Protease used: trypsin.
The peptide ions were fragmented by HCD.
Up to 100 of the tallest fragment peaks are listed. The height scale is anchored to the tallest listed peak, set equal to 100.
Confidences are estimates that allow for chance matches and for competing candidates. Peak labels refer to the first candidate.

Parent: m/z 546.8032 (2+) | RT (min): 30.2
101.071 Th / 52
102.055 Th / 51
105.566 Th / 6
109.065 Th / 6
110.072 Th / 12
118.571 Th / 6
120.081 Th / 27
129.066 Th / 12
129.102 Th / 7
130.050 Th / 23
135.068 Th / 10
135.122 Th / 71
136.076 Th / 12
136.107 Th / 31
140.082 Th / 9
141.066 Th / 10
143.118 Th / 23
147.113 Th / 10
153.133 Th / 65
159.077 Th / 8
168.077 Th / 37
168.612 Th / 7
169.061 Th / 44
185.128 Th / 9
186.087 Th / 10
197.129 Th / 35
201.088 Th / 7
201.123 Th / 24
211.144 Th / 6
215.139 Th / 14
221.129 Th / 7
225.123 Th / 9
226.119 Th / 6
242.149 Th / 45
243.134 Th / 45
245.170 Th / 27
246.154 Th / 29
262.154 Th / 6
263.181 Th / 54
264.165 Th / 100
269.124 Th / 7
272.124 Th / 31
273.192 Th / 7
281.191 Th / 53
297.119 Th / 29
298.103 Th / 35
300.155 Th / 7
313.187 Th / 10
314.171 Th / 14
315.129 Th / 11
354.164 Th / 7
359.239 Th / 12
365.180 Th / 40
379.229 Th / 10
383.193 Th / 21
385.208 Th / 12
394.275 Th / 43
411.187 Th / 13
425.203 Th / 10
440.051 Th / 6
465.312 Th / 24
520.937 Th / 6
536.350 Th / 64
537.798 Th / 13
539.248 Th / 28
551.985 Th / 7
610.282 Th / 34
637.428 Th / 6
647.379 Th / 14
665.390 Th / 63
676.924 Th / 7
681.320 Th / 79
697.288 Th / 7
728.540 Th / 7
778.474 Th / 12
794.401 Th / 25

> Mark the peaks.
y(1) +K(+6.02) at 153.133 | y(2) +Q at 281.191 | y(3) +L at 394.275 | y(4) +A at 465.312 | y(5) +A at 536.350 | y(6) +E at 665.390 | y(7) +L at 778.474 | b(2) +QG at 186.087 | b(3) +E at 315.129 | y(1)-18 at 135.122 | y(1)-17 at 136.107 | y(2)-18 at 263.181 | y(2)-17 at 264.165 | y(6)-18 at 647.379 | b(2)-18 at 168.077 | b(2)-17 at 169.061 | b(3)-18 at 297.119 | b(3)-17 at 298.103 | b(4)-17 at 411.187 | b(5)-18 at 539.248 | b(6)-18 at 610.282 | b(7)-18 at 681.320 | b(8)-18 at 794.401 | a(1) at 101.071 | parent-18(2+) at 537.798 | internal AL at 185.128 | internal EA at 201.088 | internal EL-28 at 215.139 | internal EL-18 at 225.123 | internal LQ at 242.149 | internal EL at 243.134 | internal EAA at 272.124 | internal GEL at 300.155 | internal ALQ at 313.187 | internal LEA at 314.171 | internal LEAA at 385.208 | imm. E at 102.055

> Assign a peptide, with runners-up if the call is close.
QGELEAALQK(+6.02) [high]